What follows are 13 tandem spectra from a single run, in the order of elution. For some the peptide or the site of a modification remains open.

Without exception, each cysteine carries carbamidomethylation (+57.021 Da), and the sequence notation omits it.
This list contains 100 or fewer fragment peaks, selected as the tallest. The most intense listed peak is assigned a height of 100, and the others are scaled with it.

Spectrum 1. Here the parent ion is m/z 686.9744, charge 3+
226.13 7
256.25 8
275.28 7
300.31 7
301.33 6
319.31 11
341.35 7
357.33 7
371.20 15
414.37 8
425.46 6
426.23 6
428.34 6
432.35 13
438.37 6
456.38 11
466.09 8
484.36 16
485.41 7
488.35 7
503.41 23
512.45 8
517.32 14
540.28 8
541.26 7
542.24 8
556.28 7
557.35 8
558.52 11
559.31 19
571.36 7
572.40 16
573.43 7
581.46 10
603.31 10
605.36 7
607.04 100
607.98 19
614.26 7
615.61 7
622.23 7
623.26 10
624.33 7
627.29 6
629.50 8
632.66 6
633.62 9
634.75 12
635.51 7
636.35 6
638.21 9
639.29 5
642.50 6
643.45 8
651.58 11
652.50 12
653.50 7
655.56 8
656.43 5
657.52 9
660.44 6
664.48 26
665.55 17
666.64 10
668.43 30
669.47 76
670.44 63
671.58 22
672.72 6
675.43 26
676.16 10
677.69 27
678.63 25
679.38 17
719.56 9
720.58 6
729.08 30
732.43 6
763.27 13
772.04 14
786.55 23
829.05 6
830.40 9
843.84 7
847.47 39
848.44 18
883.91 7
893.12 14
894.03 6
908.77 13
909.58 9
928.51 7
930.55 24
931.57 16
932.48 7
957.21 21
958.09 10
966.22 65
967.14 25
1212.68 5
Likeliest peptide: KDEDDEN[Deamidated]GPKPNSDLEAGK
Match confidence: 98%
Modified residues: deamidation on N7; Monoisotopic mass: 2057.9025 Da; Bonds covered: 12 of 18; Protein match: Sodium channel protein type 2 subunit alpha (Scn2a, B1AWN6); Residues: 42-60
Interpreted peaks: 226.13 b2-H2O, 275.28 y3, 488.35 b4, 517.32 y5, 603.31 b5, 607.04 y12²⁺, 664.48 y13²⁺, 719.56 y7, 729.08 y14²⁺, 732.43 b6, 772.04 b14²⁺, 786.55 y15²⁺, 843.84 y16²⁺, 847.47 b7, 848.44 b7 isotope, 893.12 b16²⁺, 908.77 y17²⁺, 928.51 b17²⁺, 930.55 y9, 931.57 y9 isotope, 957.21 b18²⁺ or y18-H2O²⁺, 966.22 y18²⁺, 1212.68 y12

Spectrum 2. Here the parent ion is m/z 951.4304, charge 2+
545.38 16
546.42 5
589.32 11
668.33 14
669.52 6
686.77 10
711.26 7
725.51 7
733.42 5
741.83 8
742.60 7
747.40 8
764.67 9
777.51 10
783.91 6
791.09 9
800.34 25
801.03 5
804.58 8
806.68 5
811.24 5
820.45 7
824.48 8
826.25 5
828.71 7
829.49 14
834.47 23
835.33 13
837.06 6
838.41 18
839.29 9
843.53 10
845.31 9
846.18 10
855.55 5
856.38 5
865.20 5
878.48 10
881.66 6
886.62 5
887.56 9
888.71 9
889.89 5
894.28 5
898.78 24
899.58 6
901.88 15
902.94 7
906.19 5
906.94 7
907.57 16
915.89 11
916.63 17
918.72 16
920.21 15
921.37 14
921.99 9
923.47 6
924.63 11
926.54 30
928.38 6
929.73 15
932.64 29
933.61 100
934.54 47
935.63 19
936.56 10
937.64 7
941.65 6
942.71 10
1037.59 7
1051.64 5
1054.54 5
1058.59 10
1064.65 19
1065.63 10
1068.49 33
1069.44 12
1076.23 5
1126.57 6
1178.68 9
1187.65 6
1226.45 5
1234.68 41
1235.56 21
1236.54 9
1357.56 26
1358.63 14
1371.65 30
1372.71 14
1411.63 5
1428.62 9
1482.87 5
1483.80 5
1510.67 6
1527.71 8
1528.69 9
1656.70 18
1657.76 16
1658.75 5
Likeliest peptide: CE[Methyl]VQHGIDDSSDAVEVK
Match confidence: 85%
Modified residues: methylation on E2; Monoisotopic mass: 1900.8473 Da; Bonds covered: 10 of 16; Protein match: Brevican core protein (Bcan, Q61361); Residues: 136-152
Interpreted peaks: 545.38 y5, 546.42 y5 isotope, 589.32 y11²⁺, 668.33 b5, 669.52 b5 isotope, 747.40 y7, 820.45 b7-H2O, 834.47 y8, 835.33 y8 isotope, 838.41 b7, 839.29 b7 isotope, 942.71 prec-H2O²⁺, 1064.65 y10, 1065.63 y10 isotope, 1068.49 b9, 1069.44 b9 isotope, 1234.68 y12, 1235.56 y12 isotope, 1357.56 b12, 1358.63 b12 isotope, 1371.65 y13, 1372.71 y13 isotope, 1411.63 b13-NH3, 1428.62 b13, 1510.67 b14-NH3, 1527.71 b14, 1528.69 b14 isotope, 1656.70 b15, 1657.76 b15 isotope

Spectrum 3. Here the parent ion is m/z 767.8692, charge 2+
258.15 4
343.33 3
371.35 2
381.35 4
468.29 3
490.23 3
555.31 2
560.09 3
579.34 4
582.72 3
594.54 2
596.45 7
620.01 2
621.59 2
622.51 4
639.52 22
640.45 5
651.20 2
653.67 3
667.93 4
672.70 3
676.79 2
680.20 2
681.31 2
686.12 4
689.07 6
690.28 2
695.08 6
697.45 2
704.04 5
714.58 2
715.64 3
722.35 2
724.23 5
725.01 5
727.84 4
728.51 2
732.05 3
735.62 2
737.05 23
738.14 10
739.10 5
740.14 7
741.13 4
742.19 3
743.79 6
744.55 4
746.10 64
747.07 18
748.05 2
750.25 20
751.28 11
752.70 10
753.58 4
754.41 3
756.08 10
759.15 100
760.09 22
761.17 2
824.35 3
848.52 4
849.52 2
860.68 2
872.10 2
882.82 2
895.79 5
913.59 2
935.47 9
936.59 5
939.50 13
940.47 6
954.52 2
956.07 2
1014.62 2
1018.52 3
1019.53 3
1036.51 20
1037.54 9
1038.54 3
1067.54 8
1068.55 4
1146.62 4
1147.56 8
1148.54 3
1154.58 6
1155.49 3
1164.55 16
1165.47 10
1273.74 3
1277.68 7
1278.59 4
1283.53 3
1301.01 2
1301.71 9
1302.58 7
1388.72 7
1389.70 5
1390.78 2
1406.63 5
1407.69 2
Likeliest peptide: TGVIQTSTEQSFSK + a sodium ion in place of a proton (+21.982 Da) (site open)
Match confidence: 90%
Protein match: Microtubule-associated protein 2 (Map2, P20357); Residues: 466-479
Interpreted peaks: 258.15 b3, 343.33 a4, 371.35 b4, 381.35 y3, 468.29 y4, 579.34 y5-NH3, 596.45 y5, 639.52 y11²⁺, 759.15 prec-H2O²⁺, 848.52 y7, 849.52 y7 isotope, 935.47 y8, 936.59 y8 isotope, 939.50 b9, 940.47 b9 isotope, 1018.52 y9-H2O, 1019.53 y9-NH3, 1036.51 y9, 1037.54 y9 isotope, 1067.54 b10, 1068.55 b10 isotope, 1146.62 y10-H2O, 1147.56 y10-NH3, 1148.54 y10-NH3 isotope, 1154.58 b11, 1155.49 b11 isotope, 1164.55 y10, 1165.47 y10 isotope, 1277.68 y11, 1278.59 y11 isotope, 1301.71 b12, 1302.58 b12 isotope, 1388.72 b13, 1389.70 b13 isotope

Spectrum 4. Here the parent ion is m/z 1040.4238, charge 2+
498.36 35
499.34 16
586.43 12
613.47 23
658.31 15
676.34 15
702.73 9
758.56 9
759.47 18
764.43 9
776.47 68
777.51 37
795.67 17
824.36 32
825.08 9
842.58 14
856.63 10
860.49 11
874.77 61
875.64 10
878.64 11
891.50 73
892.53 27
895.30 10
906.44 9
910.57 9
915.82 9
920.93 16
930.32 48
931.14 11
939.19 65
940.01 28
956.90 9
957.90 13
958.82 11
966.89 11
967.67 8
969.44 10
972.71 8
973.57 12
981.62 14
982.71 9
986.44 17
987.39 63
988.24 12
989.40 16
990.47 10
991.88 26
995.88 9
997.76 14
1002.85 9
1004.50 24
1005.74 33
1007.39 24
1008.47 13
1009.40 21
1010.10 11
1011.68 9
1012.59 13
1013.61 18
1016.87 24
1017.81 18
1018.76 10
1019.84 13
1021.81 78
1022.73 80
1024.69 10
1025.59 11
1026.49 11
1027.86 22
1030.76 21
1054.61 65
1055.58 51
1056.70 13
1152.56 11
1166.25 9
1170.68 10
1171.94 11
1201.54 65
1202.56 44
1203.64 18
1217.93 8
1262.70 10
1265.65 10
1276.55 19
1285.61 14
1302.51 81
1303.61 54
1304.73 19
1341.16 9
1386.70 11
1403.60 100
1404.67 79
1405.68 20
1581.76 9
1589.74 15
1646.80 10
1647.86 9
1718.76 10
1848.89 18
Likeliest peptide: SDETGWTTFYDYDHEGR picked at isotope +1
Match confidence: 99%
Modified residues: none; Monoisotopic mass: 2077.8290 Da; Bonds covered: 13 of 16; Protein match: Teneurin-2 (Tenm2, Q9WTS5); Residues: 1683-1699
Interpreted peaks: 498.36 y4, 499.34 y4 isotope, 613.47 y5, 658.31 b6-H2O, 676.34 b6, 759.47 b7-H2O or y6-NH3, 776.47 y6, 777.51 y6 isotope, 795.67 y12²⁺, 860.49 b8-H2O, 874.77 y14²⁺, 891.50 y7, 892.53 y7 isotope, 939.19 y15²⁺, 1025.59 b9, 1054.61 y8, 1055.58 y8 isotope, 1201.54 y9, 1202.56 y9 isotope, 1285.61 b11-H2O or y10-NH3, 1302.51 y10, 1386.70 y11-NH3, 1403.60 y11, 1404.67 y11 isotope, 1581.76 b13, 1589.74 y12, 1646.80 y13, 1647.86 y13 isotope, 1718.76 b14

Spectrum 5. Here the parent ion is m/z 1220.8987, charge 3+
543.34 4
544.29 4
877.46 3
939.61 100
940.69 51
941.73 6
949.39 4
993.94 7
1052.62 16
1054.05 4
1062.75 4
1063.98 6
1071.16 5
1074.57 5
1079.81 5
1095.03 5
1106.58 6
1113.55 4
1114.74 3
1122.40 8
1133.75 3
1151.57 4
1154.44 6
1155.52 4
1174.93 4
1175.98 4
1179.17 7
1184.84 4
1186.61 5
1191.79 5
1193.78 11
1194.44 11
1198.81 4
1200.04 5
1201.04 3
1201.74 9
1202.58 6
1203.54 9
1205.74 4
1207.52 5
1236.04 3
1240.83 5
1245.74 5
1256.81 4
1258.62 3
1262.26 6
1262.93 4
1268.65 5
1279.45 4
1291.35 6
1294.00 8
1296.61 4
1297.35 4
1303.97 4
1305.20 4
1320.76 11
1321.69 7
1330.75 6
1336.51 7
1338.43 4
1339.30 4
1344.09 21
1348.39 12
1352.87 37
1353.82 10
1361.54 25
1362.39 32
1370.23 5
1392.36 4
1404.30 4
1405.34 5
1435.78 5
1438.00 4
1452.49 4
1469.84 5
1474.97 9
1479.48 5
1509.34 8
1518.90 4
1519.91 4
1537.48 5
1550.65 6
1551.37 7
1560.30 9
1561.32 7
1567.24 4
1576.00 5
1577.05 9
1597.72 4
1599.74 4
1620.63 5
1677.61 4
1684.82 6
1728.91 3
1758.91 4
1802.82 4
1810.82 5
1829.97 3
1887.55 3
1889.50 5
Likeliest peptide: GHDLSPLASDILTN[Deamidated]TSGSM[Oxidation]DEGDDYLPPTTPAVEK
Match confidence: 75%
Interpreted peaks: 543.34 y5, 939.61 y9, 940.69 y9 isotope, 1052.62 y10, 1106.58 b11, 1113.55 y21²⁺, 1201.74 b12-H2O, 1202.58 b12-H2O isotope, 1320.76 b13, 1321.69 b13 isotope, 1330.75 y12, 1352.87 b26-H2O²⁺, 1361.54 b26²⁺, 1392.36 y26²⁺, 1509.34 b29²⁺

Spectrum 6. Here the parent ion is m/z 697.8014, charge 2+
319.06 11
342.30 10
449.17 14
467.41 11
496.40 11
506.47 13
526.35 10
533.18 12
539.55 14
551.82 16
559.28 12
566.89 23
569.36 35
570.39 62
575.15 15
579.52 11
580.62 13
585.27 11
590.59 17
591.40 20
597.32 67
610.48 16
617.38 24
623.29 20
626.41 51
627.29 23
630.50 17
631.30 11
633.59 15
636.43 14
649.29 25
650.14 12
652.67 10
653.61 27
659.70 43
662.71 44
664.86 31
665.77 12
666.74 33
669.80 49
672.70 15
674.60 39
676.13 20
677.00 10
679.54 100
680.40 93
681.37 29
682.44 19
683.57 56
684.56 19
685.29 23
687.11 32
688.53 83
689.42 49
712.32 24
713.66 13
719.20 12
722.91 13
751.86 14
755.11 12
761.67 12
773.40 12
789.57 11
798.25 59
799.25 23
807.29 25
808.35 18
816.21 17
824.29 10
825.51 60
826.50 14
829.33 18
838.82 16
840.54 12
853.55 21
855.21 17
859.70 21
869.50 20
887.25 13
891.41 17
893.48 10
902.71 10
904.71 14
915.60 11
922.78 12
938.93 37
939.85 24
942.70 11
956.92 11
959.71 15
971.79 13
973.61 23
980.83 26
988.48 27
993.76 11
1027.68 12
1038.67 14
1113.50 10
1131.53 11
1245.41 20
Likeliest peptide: SFQYADIYEQM
Match confidence: 99%
Modified residues: none; Monoisotopic mass: 1393.5860 Da; Bonds covered: 5 of 10; Protein match: Microtubule-associated protein 1A (Map1a, Q9QYR6); Residues: 1935-1945
Interpreted peaks: 526.35 b4, 570.39 y4, 597.32 b5, 683.57 y5, 684.56 y5 isotope, 688.53 prec-H2O²⁺, 712.32 b6, 798.25 y6, 799.25 y6 isotope, 825.51 b7, 826.50 b7 isotope, 869.50 y7, 988.48 b8

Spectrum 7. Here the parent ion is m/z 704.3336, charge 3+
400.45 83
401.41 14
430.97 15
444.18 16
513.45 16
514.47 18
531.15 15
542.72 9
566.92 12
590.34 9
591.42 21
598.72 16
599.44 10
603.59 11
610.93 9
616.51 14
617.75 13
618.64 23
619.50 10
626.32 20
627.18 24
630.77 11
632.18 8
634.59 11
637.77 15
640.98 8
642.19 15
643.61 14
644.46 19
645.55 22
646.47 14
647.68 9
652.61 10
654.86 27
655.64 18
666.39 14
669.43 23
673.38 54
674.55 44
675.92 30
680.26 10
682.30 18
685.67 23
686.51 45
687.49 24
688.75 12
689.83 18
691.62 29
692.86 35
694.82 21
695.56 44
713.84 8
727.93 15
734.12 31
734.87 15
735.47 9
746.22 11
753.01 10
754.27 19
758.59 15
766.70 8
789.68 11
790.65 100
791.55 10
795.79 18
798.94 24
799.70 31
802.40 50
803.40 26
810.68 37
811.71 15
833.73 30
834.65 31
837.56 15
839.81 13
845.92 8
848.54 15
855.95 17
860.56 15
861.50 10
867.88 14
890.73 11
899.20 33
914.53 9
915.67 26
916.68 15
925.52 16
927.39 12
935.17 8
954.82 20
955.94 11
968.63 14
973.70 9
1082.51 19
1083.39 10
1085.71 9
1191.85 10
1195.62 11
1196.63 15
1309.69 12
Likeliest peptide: SDQLSLCYDILECLPQR picked at isotope +1
Match confidence: 95%
Modified residues: only the fixed ones; Monoisotopic mass: 2108.9871 Da; Bonds covered: 12 of 16; Protein match: Neuroblastoma amplified sequence (Nbas, E9Q411); Residues: 1004-1020
Interpreted peaks: 400.45 y3, 401.41 y3 isotope, 444.18 b4, 513.45 y4, 644.46 b6, 654.86 b11²⁺, 673.38 y5, 734.12 y11²⁺, 790.65 y12²⁺, 799.70 b13²⁺, 802.40 y6, 803.40 y6 isotope, 855.95 b14²⁺, 890.73 y14²⁺, 915.67 y7, 916.68 y7 isotope, 954.82 y15²⁺, 968.63 b16²⁺, 1082.51 b9, 1083.39 b9 isotope, 1195.62 b10

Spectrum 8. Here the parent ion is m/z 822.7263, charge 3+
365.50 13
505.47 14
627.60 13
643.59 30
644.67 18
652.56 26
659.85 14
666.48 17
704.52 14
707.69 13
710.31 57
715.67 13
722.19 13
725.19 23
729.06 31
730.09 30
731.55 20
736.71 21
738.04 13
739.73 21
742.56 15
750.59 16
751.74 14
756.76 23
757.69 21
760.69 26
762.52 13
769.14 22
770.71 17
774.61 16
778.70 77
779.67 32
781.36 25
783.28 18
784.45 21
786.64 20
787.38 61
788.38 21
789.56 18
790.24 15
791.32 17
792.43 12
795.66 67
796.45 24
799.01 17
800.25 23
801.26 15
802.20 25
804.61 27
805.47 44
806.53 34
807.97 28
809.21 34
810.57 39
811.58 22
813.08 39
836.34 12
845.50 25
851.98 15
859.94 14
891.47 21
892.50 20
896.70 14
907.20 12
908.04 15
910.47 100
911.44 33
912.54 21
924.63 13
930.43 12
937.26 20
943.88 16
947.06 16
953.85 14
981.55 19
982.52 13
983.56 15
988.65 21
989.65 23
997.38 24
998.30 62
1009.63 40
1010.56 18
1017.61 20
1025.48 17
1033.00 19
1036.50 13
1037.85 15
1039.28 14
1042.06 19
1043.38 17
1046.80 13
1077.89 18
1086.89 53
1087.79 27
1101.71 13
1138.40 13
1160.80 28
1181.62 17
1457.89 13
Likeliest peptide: GTLSITTTEIYFEVDEDDAAFK picked at isotope +1
Match confidence: 99%
Modified residues: none; Monoisotopic mass: 2464.1533 Da; Bonds covered: 10 of 21; Protein match: Neurobeachin (Nbea, Q9EPN1); Residues: 2159-2180
Interpreted peaks: 365.50 y3, 643.59 y11²⁺, 666.48 y6, 725.19 y12²⁺, 729.06 b13²⁺, 778.70 b14²⁺, 795.66 y7, 836.34 b15²⁺, 896.70 y15²⁺, 910.47 y8, 911.44 y8 isotope, 947.06 y16²⁺, 1009.63 y9, 1010.56 y9 isotope, 1017.61 b10, 1086.89 b20²⁺

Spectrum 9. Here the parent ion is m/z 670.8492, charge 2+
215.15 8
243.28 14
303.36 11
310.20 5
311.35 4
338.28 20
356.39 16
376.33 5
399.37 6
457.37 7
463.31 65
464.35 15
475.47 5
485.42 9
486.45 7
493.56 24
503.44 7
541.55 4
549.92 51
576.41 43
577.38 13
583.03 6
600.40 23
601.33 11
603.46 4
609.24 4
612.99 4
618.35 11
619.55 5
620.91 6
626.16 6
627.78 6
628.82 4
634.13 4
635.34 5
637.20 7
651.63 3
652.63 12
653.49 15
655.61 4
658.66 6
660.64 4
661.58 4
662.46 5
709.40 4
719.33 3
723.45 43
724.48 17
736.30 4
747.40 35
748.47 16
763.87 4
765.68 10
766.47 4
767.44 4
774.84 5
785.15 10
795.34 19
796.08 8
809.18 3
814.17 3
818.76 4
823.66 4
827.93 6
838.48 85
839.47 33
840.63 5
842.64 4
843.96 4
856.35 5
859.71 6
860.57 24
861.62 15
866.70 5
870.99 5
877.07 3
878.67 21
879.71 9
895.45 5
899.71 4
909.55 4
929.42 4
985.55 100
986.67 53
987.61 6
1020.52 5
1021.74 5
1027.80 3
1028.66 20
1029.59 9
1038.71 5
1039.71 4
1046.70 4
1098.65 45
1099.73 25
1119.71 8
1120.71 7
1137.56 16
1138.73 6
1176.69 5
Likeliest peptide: EIIFDFLCVGK
Match confidence: 99%
Modified residues: only the fixed ones; Monoisotopic mass: 1339.6846 Da; Bonds covered: 8 of 10; Protein match: Protein furry homolog (Fry, E9Q8I9); Residues: 473-483
Interpreted peaks: 215.15 a2, 243.28 b2, 303.36 y3, 338.28 b3-H2O, 356.39 b3, 463.31 y4, 464.35 y4 isotope, 485.42 b4-H2O, 493.56 y8²⁺, 503.44 b4, 549.92 y9²⁺, 576.41 y5, 577.38 y5 isotope, 600.40 b5-H2O, 601.33 b5-H2O isotope, 618.35 b5, 723.45 y6, 724.48 y6 isotope, 747.40 b6-H2O, 748.47 b6-H2O isotope, 838.48 y7, 839.47 y7 isotope, 860.57 b7-H2O, 861.62 b7-H2O isotope, 878.67 b7, 879.71 b7 isotope, 985.55 y8, 986.67 y8 isotope, 1020.52 b8-H2O, 1038.71 b8, 1039.71 b8 isotope, 1098.65 y9, 1099.73 y9 isotope, 1119.71 b9-H2O, 1120.71 b9-H2O isotope, 1137.56 b9, 1138.73 b9 isotope, 1176.69 b10-H2O

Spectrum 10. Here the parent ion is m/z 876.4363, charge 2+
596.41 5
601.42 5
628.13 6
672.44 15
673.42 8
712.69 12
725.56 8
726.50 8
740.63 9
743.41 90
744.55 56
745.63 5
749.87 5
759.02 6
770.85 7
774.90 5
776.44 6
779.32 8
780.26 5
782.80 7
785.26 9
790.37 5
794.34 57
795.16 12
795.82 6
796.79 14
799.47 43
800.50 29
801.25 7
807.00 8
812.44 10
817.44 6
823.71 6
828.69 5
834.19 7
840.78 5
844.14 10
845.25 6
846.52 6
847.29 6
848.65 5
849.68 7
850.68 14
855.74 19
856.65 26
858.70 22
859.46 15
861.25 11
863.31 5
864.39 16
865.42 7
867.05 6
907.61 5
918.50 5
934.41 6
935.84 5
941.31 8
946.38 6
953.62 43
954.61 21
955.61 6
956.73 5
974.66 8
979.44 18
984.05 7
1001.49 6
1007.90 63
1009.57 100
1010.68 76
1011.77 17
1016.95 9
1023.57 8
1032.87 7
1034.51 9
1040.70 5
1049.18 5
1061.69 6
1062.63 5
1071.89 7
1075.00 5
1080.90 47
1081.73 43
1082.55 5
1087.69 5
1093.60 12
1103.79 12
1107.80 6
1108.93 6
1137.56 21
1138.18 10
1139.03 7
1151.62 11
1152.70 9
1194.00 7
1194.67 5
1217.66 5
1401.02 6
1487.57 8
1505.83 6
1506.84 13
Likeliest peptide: DEWGLAAPISPGPLTPM
Match confidence: 99%
Modified residues: none; Monoisotopic mass: 1750.8600 Da; Bonds covered: 8 of 16; Protein match: Microtubule-associated protein 2 (Map2, P20357); Residues: 274-290
Interpreted peaks: 601.42 b5, 672.44 b6, 673.42 b6 isotope, 743.41 b7, 744.55 b7 isotope, 799.47 y8, 812.44 a8, 953.62 b9, 954.61 b9 isotope, 1009.57 y10, 1010.68 y10 isotope, 1040.70 b10, 1080.90 y11, 1137.56 b11, 1151.62 y12, 1152.70 y12 isotope, 1194.67 b12, 1505.83 b15

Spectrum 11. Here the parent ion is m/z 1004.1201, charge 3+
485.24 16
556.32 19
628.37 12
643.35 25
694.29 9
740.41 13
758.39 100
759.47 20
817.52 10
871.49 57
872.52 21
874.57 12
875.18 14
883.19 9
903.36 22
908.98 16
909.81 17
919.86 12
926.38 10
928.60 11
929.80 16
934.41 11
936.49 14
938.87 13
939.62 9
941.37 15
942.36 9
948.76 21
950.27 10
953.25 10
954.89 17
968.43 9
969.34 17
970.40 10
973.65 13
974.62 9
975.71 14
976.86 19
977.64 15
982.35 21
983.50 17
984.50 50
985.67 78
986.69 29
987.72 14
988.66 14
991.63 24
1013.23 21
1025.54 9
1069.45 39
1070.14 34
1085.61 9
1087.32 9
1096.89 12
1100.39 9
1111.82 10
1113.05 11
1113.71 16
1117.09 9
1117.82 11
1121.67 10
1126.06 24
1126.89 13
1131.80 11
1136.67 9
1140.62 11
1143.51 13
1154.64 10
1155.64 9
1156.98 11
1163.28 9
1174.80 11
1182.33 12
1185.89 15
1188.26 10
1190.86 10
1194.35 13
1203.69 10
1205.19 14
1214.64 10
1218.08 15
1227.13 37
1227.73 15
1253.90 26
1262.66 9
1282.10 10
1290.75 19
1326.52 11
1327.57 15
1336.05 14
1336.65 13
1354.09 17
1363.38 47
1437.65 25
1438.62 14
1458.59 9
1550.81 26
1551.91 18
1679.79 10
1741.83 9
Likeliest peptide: GLLPSCPSEDFSFIEDTEILDSAM[Oxidation]YR picked at isotope +2
Match confidence: 99%
Modified residues: oxidation on M24; Monoisotopic mass: 3007.3467 Da; Bonds covered: 14 of 25; Protein match: 182 kDa tankyrase-1-binding protein (Tnks1bp1, P58871); Residues: 1538-1563
Interpreted peaks: 485.24 y3, 556.32 y4, 628.37 b6, 643.35 y5, 740.41 y6-H2O, 758.39 y6, 759.47 y6 isotope, 871.49 y7, 872.52 y7 isotope, 948.76 b17²⁺, 984.50 y8, 1013.23 b18²⁺, 1069.45 b19²⁺, 1113.71 y9, 1126.06 b20²⁺, 1203.69 b11, 1214.64 y10, 1227.13 b22²⁺, 1363.38 y23²⁺, 1437.65 b13, 1438.62 b13 isotope, 1458.59 y12, 1550.81 b14, 1551.91 b14 isotope, 1679.79 b15

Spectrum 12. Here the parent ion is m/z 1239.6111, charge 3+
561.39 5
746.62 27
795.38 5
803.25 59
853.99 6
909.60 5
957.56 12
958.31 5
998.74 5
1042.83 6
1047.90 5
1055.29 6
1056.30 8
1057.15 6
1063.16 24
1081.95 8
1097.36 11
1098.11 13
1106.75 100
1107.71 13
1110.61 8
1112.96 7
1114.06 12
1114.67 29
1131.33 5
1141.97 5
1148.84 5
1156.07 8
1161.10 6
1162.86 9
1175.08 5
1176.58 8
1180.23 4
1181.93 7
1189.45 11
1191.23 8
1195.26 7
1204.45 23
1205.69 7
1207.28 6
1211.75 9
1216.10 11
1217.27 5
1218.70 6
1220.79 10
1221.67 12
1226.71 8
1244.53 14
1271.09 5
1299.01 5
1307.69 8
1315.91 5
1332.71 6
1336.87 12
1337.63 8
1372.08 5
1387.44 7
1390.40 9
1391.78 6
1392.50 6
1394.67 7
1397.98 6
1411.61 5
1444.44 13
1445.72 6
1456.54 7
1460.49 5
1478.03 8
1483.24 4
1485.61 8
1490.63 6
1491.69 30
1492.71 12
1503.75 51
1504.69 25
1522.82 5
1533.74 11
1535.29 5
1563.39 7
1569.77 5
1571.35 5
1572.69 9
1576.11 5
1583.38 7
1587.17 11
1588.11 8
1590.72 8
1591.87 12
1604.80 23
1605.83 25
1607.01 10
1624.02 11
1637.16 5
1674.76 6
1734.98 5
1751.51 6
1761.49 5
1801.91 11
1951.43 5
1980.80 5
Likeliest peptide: IVADAPSCDISNFISPNPIVLPSPLTSFGGSCPER picked at isotope +2
Match confidence: 80%
Close rivals: IVADAPSCDISN[Deamidated]FISPNPIVLPSPLTSFGGSCPER picked at isotope +1 10%
Protein match: Teneurin-1 (Tenm1, Q9WTS4); Residues: 968-1002
Interpreted peaks for the first candidate: 561.39 y4, 746.62 y14²⁺, 803.25 y15²⁺, 957.56 y18²⁺, 1063.16 y20²⁺, 1097.36 y10, 1106.75 y21²⁺, 1161.10 b22²⁺, 1204.45 b23²⁺, 1307.69 y12, 1394.67 y13, 1485.61 b14-H2O, 1491.69 y14, 1492.71 y14 isotope, 1503.75 b14, 1504.69 b14 isotope, 1572.69 b15-H2O, 1590.72 b15, 1604.80 y15, 1605.83 y15 isotope, 1801.91 b17

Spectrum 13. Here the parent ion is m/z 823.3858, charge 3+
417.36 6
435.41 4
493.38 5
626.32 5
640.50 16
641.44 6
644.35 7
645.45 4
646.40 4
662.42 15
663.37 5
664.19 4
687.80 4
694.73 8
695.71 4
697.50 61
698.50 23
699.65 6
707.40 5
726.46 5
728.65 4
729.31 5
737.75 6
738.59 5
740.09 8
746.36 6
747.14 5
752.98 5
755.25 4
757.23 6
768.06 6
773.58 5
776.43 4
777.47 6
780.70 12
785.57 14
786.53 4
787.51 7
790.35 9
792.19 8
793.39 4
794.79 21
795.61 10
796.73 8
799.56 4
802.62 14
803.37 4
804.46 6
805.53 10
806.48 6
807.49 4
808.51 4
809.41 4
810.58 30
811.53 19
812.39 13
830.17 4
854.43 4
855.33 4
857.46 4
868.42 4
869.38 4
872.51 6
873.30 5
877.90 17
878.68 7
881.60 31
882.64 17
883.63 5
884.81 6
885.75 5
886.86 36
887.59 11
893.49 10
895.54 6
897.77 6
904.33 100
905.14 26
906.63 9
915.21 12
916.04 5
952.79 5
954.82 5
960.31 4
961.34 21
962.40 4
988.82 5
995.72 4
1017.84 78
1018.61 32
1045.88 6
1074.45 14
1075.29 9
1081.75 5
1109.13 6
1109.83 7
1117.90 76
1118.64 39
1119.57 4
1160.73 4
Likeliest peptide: SM[Oxidation]SINLPMSCLDSIALGFNFGR + a sodium ion in place of a proton (+21.982 Da) (site open)
Match confidence: 90%
Protein match: Microtubule-associated protein 2 (Map2, P20357); Residues: 700-721
Interpreted peaks: 417.36 b4-H2O, 435.41 b4, 493.38 y4, 640.50 y5, 641.44 y5 isotope, 662.42 b6, 663.37 b6 isotope, 697.50 y6, 698.50 y6 isotope, 785.57 b14-H2O²⁺, 790.35 y14²⁺, 794.79 b14²⁺, 810.58 y7, 811.53 y7 isotope, 872.51 b8-H2O, 881.60 y8, 882.64 y8 isotope, 886.86 b16²⁺, 904.33 y16²⁺, 915.21 b17²⁺, 1017.84 y18²⁺, 1074.45 y19²⁺, 1081.75 y10, 1117.90 y20²⁺

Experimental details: Species sampled: Mus musculus. Recorded for this sample: run type: fraction series; material: brain; extract: whole proteome, in-gel tryptic digest; fraction: 2. Peptides were generated by digestion with trypsin. Note that the data were acquired on LTQ Orbitrap with CID fragmentation. The fragment scans are low resolution (about ±0.5 m/z).